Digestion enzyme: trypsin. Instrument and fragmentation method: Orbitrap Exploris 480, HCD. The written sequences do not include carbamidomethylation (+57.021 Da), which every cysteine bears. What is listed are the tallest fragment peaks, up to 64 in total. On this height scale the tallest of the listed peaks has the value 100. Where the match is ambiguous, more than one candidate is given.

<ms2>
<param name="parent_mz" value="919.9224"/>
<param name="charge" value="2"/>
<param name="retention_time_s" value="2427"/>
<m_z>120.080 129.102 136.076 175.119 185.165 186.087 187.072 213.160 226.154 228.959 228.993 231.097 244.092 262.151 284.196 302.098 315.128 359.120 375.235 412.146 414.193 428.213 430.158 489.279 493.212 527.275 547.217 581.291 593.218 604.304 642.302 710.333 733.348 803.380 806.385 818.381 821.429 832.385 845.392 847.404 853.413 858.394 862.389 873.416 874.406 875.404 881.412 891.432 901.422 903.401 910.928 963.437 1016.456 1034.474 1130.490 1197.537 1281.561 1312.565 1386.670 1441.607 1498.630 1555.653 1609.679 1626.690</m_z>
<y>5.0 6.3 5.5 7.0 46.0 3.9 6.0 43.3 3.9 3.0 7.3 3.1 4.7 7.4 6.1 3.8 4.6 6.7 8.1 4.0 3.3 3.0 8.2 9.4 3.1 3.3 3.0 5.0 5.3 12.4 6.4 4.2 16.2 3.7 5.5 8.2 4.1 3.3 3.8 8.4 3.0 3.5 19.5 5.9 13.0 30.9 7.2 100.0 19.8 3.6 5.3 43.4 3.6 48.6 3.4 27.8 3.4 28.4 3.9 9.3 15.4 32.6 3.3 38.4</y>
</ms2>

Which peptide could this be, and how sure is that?
VLAGGEDYATEEN(deam)NSRL - highly likely

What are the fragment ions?
immonium Y = 136.08, a(2) = 185.17, internal-AGG = 186.09, internal-GE = 187.07, b(2) = 213.16, internal-TE = 231.10, internal-GGE = 244.09, b(3) = 284.20, internal-GED = 302.10, internal-AGGE = 315.13, internal-EN(deam)N = 359.12, y(3) = 375.24, y(4) = 489.28, y(5) = 604.30, y(6) = 733.35, b(9)-H2O = 858.39, y(7) = 862.39, y(8) = 963.44, y(9)-H2O = 1016.46, y(9) = 1034.47, y(10) = 1197.54, y(11) = 1312.57, y(12) = 1441.61, y(13) = 1498.63, y(14) = 1555.65, y(15) = 1626.69